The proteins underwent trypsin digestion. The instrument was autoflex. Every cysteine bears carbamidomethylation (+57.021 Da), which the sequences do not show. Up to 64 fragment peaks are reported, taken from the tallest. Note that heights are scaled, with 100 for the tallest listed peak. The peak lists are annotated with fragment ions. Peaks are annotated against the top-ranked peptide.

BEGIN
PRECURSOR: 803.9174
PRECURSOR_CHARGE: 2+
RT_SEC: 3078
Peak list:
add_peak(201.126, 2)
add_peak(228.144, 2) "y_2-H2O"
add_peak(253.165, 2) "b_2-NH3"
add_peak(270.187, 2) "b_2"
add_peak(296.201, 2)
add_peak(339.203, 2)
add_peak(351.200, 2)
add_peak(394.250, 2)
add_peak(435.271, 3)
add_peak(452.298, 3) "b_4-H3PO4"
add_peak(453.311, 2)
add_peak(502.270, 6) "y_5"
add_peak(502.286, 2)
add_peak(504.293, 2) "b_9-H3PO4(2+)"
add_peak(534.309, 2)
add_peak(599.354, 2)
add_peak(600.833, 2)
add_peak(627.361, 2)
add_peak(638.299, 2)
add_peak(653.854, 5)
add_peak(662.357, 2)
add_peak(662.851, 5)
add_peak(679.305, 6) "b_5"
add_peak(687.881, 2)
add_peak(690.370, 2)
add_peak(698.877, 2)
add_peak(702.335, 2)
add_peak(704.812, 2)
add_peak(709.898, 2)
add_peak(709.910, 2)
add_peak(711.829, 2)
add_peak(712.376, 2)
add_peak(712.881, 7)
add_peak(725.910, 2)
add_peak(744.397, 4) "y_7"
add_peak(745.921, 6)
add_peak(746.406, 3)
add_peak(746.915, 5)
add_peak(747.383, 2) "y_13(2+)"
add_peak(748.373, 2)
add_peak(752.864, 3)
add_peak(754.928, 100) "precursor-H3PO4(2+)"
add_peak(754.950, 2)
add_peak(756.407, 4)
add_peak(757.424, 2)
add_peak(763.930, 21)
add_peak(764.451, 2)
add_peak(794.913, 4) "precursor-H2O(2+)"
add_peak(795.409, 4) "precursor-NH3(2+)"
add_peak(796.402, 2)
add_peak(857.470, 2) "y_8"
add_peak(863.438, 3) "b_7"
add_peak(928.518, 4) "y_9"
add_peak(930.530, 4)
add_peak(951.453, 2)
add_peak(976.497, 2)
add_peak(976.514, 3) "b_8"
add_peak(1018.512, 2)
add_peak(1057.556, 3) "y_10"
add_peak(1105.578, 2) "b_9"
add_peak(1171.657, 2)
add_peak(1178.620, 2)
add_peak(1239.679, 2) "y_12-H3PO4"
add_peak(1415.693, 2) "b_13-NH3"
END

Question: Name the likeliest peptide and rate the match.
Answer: IRS[+79.9663]IEALLEAGQAR, probability 99%

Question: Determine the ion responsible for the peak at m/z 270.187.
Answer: m/z 270.187 represents b_2, namely the first 2 residues (IR), charge 1+.

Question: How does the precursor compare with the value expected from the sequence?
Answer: -2.3 ppm, based on a calculated m/z of 803.9193.